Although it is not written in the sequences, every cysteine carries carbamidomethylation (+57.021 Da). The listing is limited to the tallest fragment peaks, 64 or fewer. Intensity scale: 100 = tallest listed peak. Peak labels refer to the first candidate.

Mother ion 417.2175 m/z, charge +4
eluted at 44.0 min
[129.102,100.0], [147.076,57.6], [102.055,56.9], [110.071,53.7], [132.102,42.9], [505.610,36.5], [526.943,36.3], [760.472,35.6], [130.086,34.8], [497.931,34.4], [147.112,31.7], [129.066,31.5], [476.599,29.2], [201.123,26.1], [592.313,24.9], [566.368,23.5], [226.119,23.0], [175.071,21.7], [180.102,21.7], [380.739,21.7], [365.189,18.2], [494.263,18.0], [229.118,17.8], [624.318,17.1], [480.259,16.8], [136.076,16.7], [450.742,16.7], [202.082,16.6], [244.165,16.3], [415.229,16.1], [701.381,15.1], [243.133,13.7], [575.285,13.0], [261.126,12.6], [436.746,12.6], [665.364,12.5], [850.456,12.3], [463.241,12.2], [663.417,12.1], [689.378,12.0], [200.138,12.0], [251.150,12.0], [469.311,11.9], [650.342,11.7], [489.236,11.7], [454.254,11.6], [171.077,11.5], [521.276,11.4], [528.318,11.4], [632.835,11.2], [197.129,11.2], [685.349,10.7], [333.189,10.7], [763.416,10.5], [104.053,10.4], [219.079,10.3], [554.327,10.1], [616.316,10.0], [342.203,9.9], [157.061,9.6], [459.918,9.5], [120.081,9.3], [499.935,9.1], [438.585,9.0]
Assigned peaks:
y1	147.11
y5	592.31
y6++	365.19
y10++	632.84
y11++	689.38
y11+++	459.92
y12+++	497.93
y13+++	526.94
b2	175.07
y1-H2O	129.10
y1-NH3	130.09
y4-CH4SO	415.23
y5-NH3	575.29
y6-CH4SO++	333.19
y10-NH3++	624.32
b2-H2O	157.06
a2	147.08
E immonium	102.06
M immonium	104.05
H immonium	110.07
Best match: SSNLERHLHLM(+15.99)ANK
Conf.: 0.99
Chemical formula: C69H116N24O22S; Theoretical neutral mass: 1664.8417 Da; Intensity explained: 45%; Protein: Threonine synthase-like 1 (THNSL1, Q8IYQ7); Protein positions: 569-582; Species: Homo sapiens; Measured neutral mass: 1664.841 Da; Residues whose order the peaks leave open: E5-L8, L10-N13

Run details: Sample species: Homo sapiens. Recorded for this sample: material: brain; extract: sarkosyl-insoluble fraction; method: label-free LC-MS/MS, Q Exactive Plus. Digestion: trypsin. Fragmentation: HCD.